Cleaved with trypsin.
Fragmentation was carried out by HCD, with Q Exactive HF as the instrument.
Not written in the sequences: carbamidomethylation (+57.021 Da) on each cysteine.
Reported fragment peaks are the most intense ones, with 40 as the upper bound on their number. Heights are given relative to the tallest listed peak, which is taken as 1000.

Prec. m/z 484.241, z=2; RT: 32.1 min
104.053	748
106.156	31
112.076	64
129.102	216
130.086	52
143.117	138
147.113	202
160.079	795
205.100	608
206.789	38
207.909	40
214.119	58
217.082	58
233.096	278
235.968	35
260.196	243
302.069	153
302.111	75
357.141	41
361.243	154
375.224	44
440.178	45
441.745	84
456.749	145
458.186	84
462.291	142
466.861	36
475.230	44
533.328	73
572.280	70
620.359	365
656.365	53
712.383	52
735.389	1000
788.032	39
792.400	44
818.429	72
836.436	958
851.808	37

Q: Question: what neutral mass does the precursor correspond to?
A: Take the m/z, subtract 1.00728, multiply what remains by 2, and you get 966.467 Da.

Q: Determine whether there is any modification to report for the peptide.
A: No modification to report.

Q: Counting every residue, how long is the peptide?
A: Residues: 9.

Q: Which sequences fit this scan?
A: MTDSATTLK (confidence 0.99)

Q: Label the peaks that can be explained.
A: imm M = 104.053; y1-H2O = 129.102; y1-NH3 = 130.086; y1 = 147.113; a2 = 205.100; TD internal = 217.082; b2 = 233.096; y2 = 260.196; y3 = 361.243; y4 = 462.291; prec-H2O++ = 475.230; y5 = 533.328; y6 = 620.359; y7 = 735.389; y8-H2O = 818.429; y8 = 836.436

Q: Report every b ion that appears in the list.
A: b2.

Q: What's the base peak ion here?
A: m/z 735.389 is due to y7, that is, the last 7 residues (DSATTLK), charge 1+.